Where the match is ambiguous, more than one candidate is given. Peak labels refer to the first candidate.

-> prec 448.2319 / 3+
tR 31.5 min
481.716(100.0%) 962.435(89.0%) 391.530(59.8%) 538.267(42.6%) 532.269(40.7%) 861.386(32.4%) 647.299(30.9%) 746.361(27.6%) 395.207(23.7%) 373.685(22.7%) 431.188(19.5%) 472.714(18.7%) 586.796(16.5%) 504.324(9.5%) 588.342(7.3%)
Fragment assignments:
mz,ion
395.207,y3
532.269,y4
647.299,y5
746.361,y6
373.685,y6++
861.386,y7
431.188,y7++
962.435,y8
481.716,y8++
538.267,y9++
586.796,y10++
391.530,y10+++
472.714,y8-H2O++
Interpretation: GLPITDVDHYGR
P(correct): 0.99
Modifications: none
Molecular formula: C59H91N17O19
Monoisotopic mass: 1341.6677 Da
Intensity explained: 97%
Measured neutral mass: 1341.674 Da
Residues whose order the peaks leave open: G1-L2, Y10-R12

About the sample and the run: The sample material stems from Arabidopsis thaliana. The sample: strain: Col-0; time: 2.5 weeks growth; medium: soil, 16 hour photoperiod. Enzymatic digestion was performed using trypsin. Note that the instrument was Q Exactive.